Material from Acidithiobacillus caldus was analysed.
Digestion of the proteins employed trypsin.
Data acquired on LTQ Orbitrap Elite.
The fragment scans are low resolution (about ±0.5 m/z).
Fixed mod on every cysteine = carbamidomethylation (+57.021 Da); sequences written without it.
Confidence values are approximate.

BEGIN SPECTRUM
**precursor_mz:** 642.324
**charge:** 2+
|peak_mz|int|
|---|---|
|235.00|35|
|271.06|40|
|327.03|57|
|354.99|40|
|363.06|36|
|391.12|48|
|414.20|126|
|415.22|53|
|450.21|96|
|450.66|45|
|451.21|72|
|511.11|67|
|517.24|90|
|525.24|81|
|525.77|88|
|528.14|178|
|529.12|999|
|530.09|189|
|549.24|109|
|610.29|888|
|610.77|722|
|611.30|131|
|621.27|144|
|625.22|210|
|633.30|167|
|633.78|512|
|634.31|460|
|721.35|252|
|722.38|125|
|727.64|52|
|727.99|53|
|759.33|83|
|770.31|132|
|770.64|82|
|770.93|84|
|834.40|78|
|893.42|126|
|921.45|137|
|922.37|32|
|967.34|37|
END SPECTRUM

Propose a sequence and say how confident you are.
YAQSLSSRPM(ox)K
Confidence: very strong

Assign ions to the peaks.
y3: 391.12
y5: 634.31
y6: 721.35
y7: 834.40
y8: 921.45
y9^2: 525.77
b2: 235.00
b3: 363.06
b4: 450.21
b8: 893.42
precursor-18^2: 633.78
y6 isotope: 722.38
y8 isotope: 922.37